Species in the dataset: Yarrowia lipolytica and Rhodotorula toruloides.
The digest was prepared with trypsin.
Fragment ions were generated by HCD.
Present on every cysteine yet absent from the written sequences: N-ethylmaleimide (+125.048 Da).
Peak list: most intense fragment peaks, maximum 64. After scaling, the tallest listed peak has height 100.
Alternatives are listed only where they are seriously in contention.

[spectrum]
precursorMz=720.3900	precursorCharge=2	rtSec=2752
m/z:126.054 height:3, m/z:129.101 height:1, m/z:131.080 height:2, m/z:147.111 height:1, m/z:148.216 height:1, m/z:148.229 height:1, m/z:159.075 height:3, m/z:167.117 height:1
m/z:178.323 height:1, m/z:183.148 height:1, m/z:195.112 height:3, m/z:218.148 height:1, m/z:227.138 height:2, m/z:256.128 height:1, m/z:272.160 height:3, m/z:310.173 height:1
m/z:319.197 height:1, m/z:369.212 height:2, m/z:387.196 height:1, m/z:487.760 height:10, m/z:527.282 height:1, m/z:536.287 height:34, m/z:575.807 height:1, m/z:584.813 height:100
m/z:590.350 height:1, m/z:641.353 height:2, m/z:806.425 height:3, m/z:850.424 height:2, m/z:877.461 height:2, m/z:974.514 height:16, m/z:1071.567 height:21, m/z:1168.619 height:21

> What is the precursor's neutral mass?
Take the m/z, subtract 1.00728, multiply what remains by 2, and you get 1438.765 Da.

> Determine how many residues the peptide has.
Residues: 15.

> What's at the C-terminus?
K, that is, lysine.

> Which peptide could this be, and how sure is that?
SALPPPASETGLTAK (almost certain)

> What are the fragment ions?
129.101 [y1-18], 131.080 [a2], 147.111 [y1], 159.075 [b2], 167.117 [internal PP-28], 195.112 [internal PP], 218.148 [y2], 256.128 [internal PAS], 272.160 [b3], 319.197 [y3], 369.212 [b4], 487.760 [y10^2], 527.282 [y11-18^2], 536.287 [y11^2], 575.807 [y12-18^2], 584.813 [y12^2], 590.350 [y6], 641.353 [y13^2], 806.425 [y8], 850.424 [b9], 877.461 [y9], 974.514 [y10], 1071.567 [y11], 1168.619 [y12]

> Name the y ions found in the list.
y1, y2, y3, y6, y8, y9, y10, y11, y12 and y13.